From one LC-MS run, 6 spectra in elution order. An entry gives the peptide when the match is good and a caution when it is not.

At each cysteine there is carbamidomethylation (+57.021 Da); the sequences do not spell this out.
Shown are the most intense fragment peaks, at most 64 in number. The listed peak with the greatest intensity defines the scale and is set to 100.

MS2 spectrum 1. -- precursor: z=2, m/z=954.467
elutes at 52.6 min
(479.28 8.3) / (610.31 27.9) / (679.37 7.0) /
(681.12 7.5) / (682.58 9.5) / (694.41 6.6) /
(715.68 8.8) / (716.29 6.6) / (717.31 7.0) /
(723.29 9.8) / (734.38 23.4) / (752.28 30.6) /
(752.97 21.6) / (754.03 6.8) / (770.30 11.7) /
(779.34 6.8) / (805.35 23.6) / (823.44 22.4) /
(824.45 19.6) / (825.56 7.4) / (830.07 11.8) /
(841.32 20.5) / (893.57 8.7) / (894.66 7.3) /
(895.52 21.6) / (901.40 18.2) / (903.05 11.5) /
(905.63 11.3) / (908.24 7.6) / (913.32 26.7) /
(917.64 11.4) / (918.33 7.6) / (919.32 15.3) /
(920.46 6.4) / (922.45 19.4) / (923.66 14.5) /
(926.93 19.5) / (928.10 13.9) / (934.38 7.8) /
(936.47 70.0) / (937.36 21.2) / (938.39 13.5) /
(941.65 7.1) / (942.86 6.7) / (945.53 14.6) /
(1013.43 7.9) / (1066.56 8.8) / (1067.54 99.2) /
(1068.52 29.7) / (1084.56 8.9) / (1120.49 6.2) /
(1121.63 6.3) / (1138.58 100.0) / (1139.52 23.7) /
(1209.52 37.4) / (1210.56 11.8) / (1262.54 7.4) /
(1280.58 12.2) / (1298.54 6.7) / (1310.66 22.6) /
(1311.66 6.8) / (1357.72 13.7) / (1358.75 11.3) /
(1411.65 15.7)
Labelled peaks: y6 (610.31); y7 +I (723.29); y8 +T (824.45); y9 +A (895.52); y11 +N[Deamidated]G (1067.54); y12 +A (1138.58); y13 +A (1209.52); y14 +T (1310.66); y15 +T (1411.65); b7 (770.30); b8 +A (841.32); b10 +N[Deamidated]G (1013.43); b11 +A (1084.56); b13 +TI (1298.54); y12-H2O (1120.49); y12-NH3 (1121.63); b4-H2O (479.28); b7-H2O (752.28); b8-H2O (823.44); b11-H2O (1066.56); b13-H2O (1280.58); precursor-H2O++ (945.53); y8 isotope (825.56); y11 isotope (1068.52); y12 isotope (1139.52); y13 isotope (1210.56); y14 isotope (1311.66)
Possible sequences:
- FTFTTTAAN[Deamidated]GATITSSSTK 95%
Elemental formula: C82H130N20O32; Calculated monoisotopic mass: 1906.9160 Da

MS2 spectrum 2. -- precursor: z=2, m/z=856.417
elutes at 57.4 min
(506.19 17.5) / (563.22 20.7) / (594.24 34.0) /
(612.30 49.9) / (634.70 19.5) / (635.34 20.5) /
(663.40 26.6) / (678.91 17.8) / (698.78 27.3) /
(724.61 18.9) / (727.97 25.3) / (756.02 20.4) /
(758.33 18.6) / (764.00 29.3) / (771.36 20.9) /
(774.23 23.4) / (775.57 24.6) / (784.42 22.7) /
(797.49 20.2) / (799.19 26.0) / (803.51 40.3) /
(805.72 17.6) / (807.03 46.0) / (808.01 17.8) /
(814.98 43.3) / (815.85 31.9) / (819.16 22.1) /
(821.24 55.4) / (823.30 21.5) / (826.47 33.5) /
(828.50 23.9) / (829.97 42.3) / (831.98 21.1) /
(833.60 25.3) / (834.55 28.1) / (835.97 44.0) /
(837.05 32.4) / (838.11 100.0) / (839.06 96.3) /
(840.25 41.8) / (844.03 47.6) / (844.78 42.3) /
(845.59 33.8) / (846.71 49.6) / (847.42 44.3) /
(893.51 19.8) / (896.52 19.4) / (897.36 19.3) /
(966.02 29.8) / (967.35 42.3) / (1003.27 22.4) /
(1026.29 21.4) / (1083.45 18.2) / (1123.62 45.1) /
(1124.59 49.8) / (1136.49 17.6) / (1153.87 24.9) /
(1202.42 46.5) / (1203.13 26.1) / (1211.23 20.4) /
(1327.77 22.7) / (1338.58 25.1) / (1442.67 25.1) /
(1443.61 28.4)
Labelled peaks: y8 (967.35); y10 +GV (1123.62); y12 +GF (1327.77); y13 +D (1442.67); b11++ (612.30); precursor-H2O++ (846.71); y13 isotope (1443.61)
Possible sequences:
- HMDGFGVNTYTLISR isolated at M+1 75%
- anything else 25%

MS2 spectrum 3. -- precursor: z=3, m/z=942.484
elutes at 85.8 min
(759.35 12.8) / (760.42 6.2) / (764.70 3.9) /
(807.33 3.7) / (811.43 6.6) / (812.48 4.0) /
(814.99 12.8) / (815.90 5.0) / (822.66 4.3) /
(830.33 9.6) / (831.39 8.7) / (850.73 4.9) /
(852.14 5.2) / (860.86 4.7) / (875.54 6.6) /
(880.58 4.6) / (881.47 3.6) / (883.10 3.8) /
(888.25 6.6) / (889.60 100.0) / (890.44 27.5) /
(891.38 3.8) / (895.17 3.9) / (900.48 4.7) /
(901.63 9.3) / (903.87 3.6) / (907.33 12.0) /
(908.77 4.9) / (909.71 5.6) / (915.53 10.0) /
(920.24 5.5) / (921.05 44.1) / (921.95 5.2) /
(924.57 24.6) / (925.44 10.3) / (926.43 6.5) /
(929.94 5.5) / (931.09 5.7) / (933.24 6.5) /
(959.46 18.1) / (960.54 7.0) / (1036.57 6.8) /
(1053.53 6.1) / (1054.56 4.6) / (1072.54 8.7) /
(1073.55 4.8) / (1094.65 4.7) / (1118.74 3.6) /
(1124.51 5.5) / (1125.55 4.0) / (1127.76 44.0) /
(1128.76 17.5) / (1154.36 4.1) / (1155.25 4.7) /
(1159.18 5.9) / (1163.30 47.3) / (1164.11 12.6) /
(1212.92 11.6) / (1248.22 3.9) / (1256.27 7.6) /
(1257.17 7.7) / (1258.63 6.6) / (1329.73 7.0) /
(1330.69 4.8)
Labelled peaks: y7 (807.33); y21++ (1127.76); y22++ +A (1163.30); y23++ +V (1212.92); b16-H2O++ (814.99)
Possible sequences:
- SLLSVAPLNDILHEGSAANDAVETM[Oxidation]IK isolated at M+1 50%
- anything else 50%

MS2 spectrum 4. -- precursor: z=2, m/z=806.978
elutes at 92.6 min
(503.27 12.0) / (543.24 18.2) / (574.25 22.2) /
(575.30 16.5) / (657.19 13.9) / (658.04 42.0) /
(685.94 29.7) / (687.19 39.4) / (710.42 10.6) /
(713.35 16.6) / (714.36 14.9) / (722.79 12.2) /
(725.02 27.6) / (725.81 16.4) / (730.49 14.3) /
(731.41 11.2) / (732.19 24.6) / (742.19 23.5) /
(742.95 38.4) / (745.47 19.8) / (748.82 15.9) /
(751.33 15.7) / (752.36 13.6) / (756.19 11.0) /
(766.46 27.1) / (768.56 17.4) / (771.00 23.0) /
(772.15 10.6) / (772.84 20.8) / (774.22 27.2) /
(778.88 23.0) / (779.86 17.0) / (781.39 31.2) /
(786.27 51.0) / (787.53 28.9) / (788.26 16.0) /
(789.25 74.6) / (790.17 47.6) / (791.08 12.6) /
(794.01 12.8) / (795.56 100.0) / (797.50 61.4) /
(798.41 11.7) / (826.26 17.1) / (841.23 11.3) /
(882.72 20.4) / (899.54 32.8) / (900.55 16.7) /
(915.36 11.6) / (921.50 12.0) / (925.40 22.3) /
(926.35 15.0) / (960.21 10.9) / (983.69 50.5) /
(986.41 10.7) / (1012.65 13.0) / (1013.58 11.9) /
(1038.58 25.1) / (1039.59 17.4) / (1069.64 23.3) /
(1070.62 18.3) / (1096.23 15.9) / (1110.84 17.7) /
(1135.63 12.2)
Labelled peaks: y5 (503.27); y6 +A (574.25); y7 +L (687.19); y8 +V (786.27); y9 +L (899.54); y10 +L (1012.65); y11 +G (1069.64); y14++ +GPF (685.94); b6 (543.24); b8 +GL (713.35); b10 +LV (925.40); b11 +L (1038.58); precursor-H2O++ (797.50); y9 isotope (900.55); b10 isotope (926.35); b11 isotope (1039.59); y11 isotope (1070.62)
Possible sequences:
- GALGPFGLLVLADGALK isolated at M+1 99%
Elemental formula: C76H126N18O20; Calculated monoisotopic mass: 1610.9396 Da

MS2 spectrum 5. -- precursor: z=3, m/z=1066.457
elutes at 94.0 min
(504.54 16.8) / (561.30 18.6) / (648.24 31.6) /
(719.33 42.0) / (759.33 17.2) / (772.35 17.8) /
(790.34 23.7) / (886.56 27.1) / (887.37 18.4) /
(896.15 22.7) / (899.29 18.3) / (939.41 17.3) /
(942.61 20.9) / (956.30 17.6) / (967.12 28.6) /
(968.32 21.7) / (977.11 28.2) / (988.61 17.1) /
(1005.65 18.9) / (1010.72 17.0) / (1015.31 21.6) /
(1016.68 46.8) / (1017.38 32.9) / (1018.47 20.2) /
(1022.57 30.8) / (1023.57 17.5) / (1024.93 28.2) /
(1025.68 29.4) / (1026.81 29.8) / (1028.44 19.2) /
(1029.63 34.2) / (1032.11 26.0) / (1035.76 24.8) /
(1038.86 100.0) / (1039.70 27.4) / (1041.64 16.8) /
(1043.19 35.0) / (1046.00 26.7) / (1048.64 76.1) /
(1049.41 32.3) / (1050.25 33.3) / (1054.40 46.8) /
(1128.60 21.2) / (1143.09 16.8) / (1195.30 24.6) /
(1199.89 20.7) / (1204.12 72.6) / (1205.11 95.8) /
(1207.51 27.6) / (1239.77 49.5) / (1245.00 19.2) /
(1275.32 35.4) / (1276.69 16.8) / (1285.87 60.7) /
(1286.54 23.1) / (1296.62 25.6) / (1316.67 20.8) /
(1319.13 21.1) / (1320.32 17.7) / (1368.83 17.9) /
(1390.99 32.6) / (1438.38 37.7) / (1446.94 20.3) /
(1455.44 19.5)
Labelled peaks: y5 (561.30); y6 +S (648.24); y7 +A (719.33); y15++ (896.15); y20++ (1204.12); y21++ +Y (1285.87); y24++ +ASF (1438.38); b7 (790.34); b20++ (1239.77); b21++ +A (1275.32); b24++ +SGS (1390.99); b25++ +E (1455.44); y11-H2O (1207.51); b7-H2O (772.35)
Possible sequences:
- AYSASFYPCMDILYECYEDVASGSEIR isolated at M+1 90%
Elemental formula: C140H202N32O48S3; Calculated monoisotopic mass: 3195.3511 Da

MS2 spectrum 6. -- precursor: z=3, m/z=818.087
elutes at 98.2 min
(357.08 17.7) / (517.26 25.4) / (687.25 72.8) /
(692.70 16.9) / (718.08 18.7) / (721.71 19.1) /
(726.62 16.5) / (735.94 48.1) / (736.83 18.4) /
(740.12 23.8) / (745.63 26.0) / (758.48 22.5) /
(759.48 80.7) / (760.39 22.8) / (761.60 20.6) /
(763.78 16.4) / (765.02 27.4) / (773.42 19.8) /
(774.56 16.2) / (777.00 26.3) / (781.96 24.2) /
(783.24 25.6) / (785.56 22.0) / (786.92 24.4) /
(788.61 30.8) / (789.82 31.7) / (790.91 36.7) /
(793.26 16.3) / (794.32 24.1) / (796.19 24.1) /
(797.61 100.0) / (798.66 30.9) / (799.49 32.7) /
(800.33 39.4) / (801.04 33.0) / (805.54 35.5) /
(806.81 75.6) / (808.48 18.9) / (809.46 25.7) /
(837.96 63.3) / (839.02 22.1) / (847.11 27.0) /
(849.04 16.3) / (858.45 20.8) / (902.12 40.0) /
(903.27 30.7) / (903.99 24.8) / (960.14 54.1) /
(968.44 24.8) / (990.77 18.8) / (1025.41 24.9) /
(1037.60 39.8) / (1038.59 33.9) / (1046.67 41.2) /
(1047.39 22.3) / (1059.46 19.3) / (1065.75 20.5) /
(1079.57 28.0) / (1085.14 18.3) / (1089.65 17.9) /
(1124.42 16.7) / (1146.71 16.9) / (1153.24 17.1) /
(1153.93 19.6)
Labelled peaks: y4 (517.26); y6 +IE (759.48); y7 +V (858.45); y9 +NS (1059.46); y18++ (1046.67); b14++ (797.61); b15++ +V (847.11); b14-H2O++ (788.61); b15-H2O++ (837.96); y6 isotope (760.39)
Possible sequences:
- FLVPASECEFVLNSVIEELQK isolated at M+1 65%
- anything else 35%

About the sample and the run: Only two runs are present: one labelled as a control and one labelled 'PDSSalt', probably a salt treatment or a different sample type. Protease for the digest: trypsin. Peptides were fragmented with CID. Fragments were measured at unit resolution, so match them within 0.5 m/z.